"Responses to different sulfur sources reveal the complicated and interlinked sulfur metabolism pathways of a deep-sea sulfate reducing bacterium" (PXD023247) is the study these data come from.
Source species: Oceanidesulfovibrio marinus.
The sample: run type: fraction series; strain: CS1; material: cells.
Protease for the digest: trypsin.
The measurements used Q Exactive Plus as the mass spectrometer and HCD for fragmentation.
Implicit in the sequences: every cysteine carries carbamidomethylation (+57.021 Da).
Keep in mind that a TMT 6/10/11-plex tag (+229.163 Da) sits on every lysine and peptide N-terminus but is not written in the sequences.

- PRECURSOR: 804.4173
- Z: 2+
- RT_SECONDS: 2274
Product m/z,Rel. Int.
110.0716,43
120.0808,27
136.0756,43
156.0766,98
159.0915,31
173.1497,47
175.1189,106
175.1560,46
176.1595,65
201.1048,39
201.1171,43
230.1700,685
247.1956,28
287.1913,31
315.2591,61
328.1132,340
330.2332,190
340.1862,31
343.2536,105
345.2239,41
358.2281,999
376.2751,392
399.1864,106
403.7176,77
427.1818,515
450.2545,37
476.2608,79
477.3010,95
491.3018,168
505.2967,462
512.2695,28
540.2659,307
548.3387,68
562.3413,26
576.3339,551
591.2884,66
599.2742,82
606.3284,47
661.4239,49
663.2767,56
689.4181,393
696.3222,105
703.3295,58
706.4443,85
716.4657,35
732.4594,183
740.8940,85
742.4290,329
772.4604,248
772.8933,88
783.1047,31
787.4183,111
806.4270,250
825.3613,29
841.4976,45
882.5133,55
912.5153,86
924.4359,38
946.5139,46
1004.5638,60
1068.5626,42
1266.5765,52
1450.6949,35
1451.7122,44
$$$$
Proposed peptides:
1. GYMDEVPLEAVR: fairly confident
PTMs: only the fixed ones
Mass error: -1.7 ppm
Intensity explained: 14%
Cleavages seen: 7 of 11
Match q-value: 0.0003
Precursor neutral mass: 1606.820 Da
Stretches of unproven order: M3-D4, P7-E9, A10-V11
Explained peaks:
ion	m/z
immonium Y	136.0756
y1	175.1189
tag ion	230.1700
b1	287.1913
y3	345.2239
b2	450.2545
b4	696.3222
b5	825.3613
y8	912.5153
b6	924.4359